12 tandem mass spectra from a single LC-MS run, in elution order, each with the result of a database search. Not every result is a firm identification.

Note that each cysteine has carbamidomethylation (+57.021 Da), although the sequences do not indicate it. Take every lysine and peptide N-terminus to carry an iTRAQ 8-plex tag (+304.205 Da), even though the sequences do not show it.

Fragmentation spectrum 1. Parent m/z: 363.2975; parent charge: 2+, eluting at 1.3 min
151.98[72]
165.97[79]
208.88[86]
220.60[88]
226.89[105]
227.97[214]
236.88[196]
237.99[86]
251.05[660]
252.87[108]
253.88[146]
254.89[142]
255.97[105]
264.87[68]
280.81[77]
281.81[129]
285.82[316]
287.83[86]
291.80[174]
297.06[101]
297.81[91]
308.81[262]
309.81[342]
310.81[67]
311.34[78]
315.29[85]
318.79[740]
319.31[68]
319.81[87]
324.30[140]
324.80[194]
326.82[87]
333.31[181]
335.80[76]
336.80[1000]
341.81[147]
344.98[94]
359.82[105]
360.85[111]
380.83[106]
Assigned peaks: none
Putative peptide: none found

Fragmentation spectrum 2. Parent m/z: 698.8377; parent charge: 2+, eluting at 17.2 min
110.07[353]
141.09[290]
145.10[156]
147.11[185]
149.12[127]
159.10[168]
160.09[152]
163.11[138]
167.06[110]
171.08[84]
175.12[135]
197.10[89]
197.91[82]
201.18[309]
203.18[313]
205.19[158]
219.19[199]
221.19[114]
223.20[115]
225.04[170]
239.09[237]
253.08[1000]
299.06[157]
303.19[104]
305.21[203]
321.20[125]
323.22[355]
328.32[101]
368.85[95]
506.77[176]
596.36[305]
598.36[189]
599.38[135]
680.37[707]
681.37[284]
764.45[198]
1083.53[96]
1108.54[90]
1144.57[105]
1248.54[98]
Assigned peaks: none
Putative peptide: no confident match

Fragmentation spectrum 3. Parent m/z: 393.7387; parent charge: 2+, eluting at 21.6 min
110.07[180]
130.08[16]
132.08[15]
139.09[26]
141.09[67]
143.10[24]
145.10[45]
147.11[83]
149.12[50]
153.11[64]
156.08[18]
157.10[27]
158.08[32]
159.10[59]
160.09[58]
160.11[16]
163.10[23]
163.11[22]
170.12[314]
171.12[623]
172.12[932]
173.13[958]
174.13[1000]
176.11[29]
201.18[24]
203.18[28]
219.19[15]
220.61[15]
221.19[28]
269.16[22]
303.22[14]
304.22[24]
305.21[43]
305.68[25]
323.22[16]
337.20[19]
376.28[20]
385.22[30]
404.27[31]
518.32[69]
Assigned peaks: none
Putative peptide: no confident match

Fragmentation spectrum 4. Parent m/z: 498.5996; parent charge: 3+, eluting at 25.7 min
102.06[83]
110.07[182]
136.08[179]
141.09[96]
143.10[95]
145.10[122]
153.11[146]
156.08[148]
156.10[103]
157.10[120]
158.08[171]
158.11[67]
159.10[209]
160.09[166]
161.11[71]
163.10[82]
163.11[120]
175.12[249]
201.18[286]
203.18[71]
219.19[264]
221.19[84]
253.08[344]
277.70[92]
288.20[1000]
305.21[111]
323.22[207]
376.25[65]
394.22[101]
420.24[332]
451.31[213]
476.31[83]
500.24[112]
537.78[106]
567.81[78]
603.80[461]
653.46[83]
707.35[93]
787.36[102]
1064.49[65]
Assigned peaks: 175.12 -> y1, 288.20 -> y2, 394.22 -> y6^2, 537.78 -> y9^2, 420.24 -> b1, 707.35 -> b4, 603.80 -> b8^2, 500.24 -> y4-18, 102.06 -> imm(E), 305.21 -> tag ion
Putative peptide: DTGELRDDIR (confidence 70%); another sequence or form (confidence 30%)

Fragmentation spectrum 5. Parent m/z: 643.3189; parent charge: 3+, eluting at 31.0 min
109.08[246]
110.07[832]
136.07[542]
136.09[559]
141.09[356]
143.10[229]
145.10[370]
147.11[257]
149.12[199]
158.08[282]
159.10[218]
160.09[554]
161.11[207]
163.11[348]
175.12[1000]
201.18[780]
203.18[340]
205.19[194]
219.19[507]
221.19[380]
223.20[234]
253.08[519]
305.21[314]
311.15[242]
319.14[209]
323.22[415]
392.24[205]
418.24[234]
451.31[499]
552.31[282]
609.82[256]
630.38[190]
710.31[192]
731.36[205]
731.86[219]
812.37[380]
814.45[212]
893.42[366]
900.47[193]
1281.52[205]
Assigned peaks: 175.12 -> y1, 710.31 -> y5, 1281.52 -> y10, 392.24 -> b1, 552.31 -> b7^2, 609.82 -> b8^2, 731.36 -> b10^2, 630.38 -> b3-17, 136.07 -> imm(Y), 305.21 -> tag ion, 731.86 -> b10^2 M+1
Putative peptide: SVRPLMDDENYER (confidence 75%); another sequence or form (confidence 25%)

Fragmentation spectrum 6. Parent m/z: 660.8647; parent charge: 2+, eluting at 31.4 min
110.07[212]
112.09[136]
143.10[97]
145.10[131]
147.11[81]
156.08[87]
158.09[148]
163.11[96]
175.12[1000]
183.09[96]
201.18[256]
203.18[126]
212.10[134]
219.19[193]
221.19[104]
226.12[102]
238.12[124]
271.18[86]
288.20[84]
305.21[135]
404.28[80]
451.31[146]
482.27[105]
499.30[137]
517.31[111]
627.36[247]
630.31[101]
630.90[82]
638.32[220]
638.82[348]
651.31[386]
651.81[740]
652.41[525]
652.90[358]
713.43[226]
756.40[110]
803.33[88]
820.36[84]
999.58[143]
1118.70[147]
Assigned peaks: none
Putative peptide: no peptide assigned

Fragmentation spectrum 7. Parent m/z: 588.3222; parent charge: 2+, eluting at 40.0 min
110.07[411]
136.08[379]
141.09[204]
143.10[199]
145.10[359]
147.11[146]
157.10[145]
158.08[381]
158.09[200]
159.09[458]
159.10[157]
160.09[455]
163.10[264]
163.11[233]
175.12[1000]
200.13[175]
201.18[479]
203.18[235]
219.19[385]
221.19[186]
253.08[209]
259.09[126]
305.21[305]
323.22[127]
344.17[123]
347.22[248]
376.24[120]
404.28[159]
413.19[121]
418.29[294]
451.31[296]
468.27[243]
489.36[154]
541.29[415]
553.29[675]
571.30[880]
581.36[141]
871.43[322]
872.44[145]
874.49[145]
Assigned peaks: none
Putative peptide: unidentified

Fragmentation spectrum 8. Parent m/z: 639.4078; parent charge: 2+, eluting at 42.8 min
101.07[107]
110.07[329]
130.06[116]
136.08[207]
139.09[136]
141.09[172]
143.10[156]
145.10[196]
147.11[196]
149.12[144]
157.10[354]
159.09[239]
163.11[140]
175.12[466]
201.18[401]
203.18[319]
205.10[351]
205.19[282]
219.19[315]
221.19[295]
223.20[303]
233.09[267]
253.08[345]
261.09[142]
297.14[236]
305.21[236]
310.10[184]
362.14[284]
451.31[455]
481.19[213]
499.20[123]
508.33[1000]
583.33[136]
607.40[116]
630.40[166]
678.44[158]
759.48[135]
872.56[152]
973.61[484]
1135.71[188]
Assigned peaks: 175.12 -> y1, 759.48 -> y7, 872.56 -> y8, 630.40 -> p-18^2
Putative peptide: TLASTVLLR (confidence 70%); another sequence or form (confidence 30%)

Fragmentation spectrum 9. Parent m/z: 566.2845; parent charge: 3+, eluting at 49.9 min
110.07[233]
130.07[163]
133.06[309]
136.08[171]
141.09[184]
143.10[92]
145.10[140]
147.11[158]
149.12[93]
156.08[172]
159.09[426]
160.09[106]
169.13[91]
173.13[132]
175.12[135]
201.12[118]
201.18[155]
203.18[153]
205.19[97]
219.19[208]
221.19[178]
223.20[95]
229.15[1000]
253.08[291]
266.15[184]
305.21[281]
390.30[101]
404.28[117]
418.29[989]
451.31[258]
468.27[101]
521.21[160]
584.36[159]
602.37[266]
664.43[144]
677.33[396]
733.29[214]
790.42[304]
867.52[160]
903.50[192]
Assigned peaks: 175.12 -> y1, 521.21 -> y4, 733.29 -> y6, 664.43 -> b3, 159.09 -> imm(W)
Putative peptide: IFVWNPDCGER (confidence 80%); another sequence or form (confidence 20%)

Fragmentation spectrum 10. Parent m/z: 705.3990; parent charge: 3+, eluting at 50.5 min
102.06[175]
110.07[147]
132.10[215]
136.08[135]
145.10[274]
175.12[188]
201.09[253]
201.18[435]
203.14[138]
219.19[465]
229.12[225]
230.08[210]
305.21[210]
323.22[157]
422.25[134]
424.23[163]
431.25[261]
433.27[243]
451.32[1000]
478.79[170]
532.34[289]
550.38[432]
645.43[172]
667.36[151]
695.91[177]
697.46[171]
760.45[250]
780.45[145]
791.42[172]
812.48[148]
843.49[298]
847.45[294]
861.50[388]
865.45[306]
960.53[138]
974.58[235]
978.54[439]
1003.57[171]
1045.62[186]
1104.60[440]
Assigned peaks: none
Putative peptide: unidentified

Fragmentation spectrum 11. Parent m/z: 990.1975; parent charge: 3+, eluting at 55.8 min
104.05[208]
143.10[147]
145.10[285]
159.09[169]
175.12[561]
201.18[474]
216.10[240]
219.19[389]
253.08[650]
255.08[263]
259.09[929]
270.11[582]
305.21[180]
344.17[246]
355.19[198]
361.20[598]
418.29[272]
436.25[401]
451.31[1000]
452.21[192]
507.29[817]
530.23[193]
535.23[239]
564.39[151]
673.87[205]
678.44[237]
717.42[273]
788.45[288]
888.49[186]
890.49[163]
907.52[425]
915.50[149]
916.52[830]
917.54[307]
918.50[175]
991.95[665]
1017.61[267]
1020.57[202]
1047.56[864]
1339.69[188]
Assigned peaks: 451.31 -> y1, 564.39 -> y2, 678.44 -> y3, 907.52 -> y5, 1020.57 -> y6, 1339.69 -> y9, 436.25 -> b1, 507.29 -> b2, 717.42 -> b4, 788.45 -> b5, 916.52 -> b6, 1047.56 -> b7, 890.49 -> y5-17, 270.11 -> internal-PDG, 104.05 -> imm(M)
Putative peptide: MAPLAQMPDGLSIGDFINDNIK (confidence 99%)

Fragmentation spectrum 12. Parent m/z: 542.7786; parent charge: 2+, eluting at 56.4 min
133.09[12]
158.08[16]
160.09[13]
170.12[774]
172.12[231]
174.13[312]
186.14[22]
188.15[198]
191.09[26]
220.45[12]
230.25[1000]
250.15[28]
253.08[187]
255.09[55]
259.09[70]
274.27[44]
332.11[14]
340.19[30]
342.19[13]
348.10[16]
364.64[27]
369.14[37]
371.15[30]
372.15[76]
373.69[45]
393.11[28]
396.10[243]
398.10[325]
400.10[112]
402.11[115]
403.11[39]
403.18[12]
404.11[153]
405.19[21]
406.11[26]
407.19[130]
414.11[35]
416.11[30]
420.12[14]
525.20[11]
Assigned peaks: none
Putative peptide: unassigned

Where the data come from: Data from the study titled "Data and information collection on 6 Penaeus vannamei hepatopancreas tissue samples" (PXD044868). The sample was obtained from Penaeus vannamei. Sample conditions: material: hepatopancreas; treatment: white spot syndrome virus infection; time: 12 h post infection. The peptides come from proteins digested with trypsin. The spectra were recorded on Q Exactive HF.